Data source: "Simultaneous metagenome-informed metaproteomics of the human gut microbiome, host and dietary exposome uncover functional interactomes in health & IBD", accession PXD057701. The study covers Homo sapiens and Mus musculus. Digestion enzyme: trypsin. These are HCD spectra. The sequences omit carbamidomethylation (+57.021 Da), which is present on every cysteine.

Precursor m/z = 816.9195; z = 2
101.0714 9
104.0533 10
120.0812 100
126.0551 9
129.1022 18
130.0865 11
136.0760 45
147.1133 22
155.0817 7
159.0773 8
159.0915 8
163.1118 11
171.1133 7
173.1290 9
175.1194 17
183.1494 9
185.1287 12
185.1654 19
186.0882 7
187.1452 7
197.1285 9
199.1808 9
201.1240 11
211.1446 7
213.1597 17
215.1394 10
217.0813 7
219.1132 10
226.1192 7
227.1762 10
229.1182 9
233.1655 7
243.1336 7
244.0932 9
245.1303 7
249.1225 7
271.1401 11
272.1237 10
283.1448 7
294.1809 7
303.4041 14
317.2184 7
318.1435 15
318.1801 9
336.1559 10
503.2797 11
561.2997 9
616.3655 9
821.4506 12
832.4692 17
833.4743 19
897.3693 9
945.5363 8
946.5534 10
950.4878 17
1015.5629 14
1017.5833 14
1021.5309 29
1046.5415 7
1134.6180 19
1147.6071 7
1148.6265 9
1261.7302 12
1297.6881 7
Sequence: TSFYLAEFLVSEAR [0.99]
Mods: none
Formula: C76H113N17O23
Precursor error: +3.0 ppm
Bonds covered: 7 of 13
Source protein: Gamma-glutamyl hydrolase (Ggh, Q9Z0L8)
Species: Mus musculus
Measured neutral mass: 1631.824 Da
Residues whose order the peaks leave open: T1-F3, F8-L9, V10-A13
Peak identities: imm F = 120.08, imm Y = 136.08, y1+ = 175.12, b3-H2O+ = 318.14, b3+ = 336.16, y5+ = 561.30, y7+ = 821.45, y8+ = 950.49, y9+ = 1021.53, y10+ = 1134.62, y11+ = 1297.69